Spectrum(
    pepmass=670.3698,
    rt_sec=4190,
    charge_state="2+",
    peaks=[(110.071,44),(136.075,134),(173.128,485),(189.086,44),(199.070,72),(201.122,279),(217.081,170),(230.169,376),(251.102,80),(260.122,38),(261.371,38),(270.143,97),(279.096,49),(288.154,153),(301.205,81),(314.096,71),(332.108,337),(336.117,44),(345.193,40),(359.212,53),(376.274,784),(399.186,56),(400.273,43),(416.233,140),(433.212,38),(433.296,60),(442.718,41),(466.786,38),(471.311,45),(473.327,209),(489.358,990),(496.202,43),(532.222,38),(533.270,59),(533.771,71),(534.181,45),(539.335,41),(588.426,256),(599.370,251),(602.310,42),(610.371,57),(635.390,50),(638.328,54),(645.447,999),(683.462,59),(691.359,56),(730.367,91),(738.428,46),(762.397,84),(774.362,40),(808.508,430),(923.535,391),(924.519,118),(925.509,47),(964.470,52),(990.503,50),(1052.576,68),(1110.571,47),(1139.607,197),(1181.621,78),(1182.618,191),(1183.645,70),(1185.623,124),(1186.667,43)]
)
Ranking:
  SLSEDYGVLK(tmt): confident
Precursor error: +1.2 ppm | Bond coverage: 8 of 9 | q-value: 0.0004 | Protein's organism: Felis catus | Measured neutral mass: 1338.725 Da
Peak annotations: imm Y 136.075, a2 173.128, internal SE-CO 189.086, internal SE-H2O 199.070, b2 201.122, internal SE 217.081, whole tag 230.169, internal DY-CO 251.102, b3-H2O 270.143, internal DY 279.096, b3 288.154, internal SED-H2O 314.096, internal SED 332.108, internal DYG 336.117, y1 376.274, b4-H2O 399.186, y2 489.358, b5 532.222, y3 588.426, y4 645.447, y5 808.508, y6 923.535, y7 1052.576, y8 1139.607

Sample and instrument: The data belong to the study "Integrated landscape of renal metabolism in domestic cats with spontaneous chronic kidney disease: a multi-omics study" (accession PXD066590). The sample comes from Felis catus. Experimental condition: material: kidney cortex. The sample was digested using trypsin. Instrument = Orbitrap Fusion Lumos.